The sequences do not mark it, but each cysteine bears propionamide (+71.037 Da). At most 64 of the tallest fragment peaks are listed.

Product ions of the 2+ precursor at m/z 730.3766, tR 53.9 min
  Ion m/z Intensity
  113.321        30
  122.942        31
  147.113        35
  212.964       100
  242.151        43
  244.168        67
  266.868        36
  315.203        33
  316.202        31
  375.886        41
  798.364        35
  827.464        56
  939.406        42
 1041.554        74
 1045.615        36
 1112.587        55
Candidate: ISM(ox)ADVDLNVAAPK (0.90)
Calculated mass: 1458.7388 Da
Intensity explained: 49%
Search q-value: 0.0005
Species: Bos taurus
Stretches of unproven order: I1-M3, D5-V6, D7-A11
Marked peaks: 147.113 (y1), 242.151 (int(VAA)), 244.168 (y2), 315.203 (y3), 827.464 (y8), 1041.554 (y10), 1112.587 (y11)

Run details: The material is from Bos taurus. Experimental condition: strain: German Holstein; material: kidney cortex and medulla; medium: total mixed ration, 15% crude protein. Digestion: trypsin. Data were collected on Q Exactive HF.